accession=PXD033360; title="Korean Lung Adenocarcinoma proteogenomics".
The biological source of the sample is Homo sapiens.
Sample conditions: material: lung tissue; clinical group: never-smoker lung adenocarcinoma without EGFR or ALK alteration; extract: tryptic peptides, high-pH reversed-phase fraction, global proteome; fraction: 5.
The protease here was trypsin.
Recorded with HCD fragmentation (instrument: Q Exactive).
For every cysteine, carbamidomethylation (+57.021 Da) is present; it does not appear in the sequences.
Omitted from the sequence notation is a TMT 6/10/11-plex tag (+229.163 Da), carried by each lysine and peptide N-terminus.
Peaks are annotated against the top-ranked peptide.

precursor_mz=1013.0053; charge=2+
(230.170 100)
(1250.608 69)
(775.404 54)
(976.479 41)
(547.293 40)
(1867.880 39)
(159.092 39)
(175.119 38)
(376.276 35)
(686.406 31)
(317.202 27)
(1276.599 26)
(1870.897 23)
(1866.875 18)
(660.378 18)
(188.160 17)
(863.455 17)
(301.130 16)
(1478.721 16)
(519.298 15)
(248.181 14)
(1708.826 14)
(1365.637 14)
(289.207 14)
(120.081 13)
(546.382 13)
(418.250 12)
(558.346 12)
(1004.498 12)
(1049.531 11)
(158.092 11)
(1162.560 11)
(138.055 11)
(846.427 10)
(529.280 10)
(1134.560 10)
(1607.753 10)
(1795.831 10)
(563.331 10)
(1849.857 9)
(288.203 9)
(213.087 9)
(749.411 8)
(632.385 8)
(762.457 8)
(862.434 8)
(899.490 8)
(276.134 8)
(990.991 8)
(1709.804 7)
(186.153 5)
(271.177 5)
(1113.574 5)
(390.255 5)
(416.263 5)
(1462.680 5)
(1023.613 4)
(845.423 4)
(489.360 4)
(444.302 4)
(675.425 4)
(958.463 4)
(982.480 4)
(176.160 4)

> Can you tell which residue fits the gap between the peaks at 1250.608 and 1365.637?
The observed gap, 115.029, agrees with the residue mass of aspartate (D), 115.027.

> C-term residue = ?
That is arginine (R).

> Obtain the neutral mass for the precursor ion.
2023.996 Da, calculated as (m/z − 1.00728) × 2.

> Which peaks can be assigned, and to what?
ion	m/z
y1	175.12
y2	288.20
y3	416.26
y4	563.33
y5	749.41
y6	863.46
y7	1049.53
y9	1250.61
y10	1365.64
y11	1478.72
y12	1607.75
b1	317.20
b2	418.25
b3	547.29
b4	660.38
b5	775.40
b6	862.43
b7	976.48
b8	1162.56
b9	1276.60
b10	1462.68
y1-NH3	158.09
y2-NH3	271.18
y6-NH3	846.43
b3-H2O	529.28
b7-H2O	958.46
a1	289.21
a2	390.26
a3	519.30
a4	632.39
a8	1134.56
precursor-NH3^2	1004.50
internal FQ	276.13
internal NW	301.13
F immonium	120.08
W immonium	159.09
cleaved tag	230.17

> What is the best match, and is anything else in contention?
1) STELDSNWNWFQLR (99%)

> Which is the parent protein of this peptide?
ADP-ribosylation factor GTPase-activating protein 2 (ARFGAP2, Q8N6H7), residues 65 to 78.

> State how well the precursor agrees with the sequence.
The calculated m/z is 1013.0050, so the error is +0.3 ppm.